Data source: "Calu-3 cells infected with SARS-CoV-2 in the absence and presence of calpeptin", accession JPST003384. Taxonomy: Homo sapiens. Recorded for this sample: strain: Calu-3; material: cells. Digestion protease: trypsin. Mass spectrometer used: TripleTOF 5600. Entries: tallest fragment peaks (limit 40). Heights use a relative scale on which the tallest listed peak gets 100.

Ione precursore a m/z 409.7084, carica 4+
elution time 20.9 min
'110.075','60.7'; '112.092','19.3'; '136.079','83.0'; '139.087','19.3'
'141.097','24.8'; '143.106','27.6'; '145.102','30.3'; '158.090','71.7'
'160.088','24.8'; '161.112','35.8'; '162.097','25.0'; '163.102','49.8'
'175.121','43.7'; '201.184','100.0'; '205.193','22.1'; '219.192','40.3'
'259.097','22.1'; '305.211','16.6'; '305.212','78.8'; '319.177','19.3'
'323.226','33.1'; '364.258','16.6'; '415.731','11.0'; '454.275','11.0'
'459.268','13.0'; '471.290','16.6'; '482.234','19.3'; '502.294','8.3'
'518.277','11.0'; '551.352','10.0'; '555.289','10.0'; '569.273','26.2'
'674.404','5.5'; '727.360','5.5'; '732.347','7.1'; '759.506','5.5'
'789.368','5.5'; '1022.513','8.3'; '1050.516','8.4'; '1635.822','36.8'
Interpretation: (+304.21)-RDRDGYSYGSR, probability 99%
Modified residues: an iTRAQ 8-plex tag on the N-terminus
Molecular formula: C61[13C]7H106N23[15N]O23
Calculated monoisotopic mass: 1634.8068 Da
Bond coverage: 6 of 10
Protein match: Serine/arginine-rich splicing factor 6 (SRSF6, Q13247)
Residues: 75-85
Species: Homo sapiens
Order not shown by the fragments: R1-D4, G9-S10
Ion assignments: Y immonium = 136.08, y1-17 = 158.09, y3(2+) = 160.09, y1 = 175.12, y3 = 319.18, b4-17(2+) = 415.73, y4 = 482.23, y5 = 569.27, y6 = 732.35, y7 = 789.37, b6-17 = 1050.52, precursor = 1635.82